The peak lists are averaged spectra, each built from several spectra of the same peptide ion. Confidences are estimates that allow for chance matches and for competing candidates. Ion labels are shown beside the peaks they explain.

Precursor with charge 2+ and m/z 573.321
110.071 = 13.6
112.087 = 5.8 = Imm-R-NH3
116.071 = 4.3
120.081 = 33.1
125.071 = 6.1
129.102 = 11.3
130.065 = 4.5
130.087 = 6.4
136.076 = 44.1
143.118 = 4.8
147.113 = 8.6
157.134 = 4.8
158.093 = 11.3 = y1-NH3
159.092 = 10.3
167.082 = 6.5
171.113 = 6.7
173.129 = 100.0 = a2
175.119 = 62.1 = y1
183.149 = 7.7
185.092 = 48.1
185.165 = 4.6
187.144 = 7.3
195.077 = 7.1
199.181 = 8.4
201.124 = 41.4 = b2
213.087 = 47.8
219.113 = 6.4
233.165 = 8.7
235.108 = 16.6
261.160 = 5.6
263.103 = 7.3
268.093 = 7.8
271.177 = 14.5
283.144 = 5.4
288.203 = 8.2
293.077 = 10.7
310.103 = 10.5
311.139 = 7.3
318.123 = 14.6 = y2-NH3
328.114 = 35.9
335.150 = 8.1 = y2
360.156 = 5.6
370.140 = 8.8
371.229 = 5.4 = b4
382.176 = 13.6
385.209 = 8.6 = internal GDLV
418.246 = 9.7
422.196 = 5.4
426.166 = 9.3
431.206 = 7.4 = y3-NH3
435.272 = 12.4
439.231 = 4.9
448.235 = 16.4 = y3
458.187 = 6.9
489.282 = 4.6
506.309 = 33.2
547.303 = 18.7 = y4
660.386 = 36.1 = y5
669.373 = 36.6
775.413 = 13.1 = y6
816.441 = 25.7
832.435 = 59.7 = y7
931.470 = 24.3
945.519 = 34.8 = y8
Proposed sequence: SLLGDLVIC[Carbamidomethyl]R
P(correct): 99%
Modifications: carbamidomethylation on C9
Intensity explained: 41%
From protein: Endoribonuclease YbeY (ybeY, P0A898)
Position in protein: 81-90
Organism: Escherichia coli

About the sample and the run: Source species: Escherichia coli. Method used for fragmentation: HCD.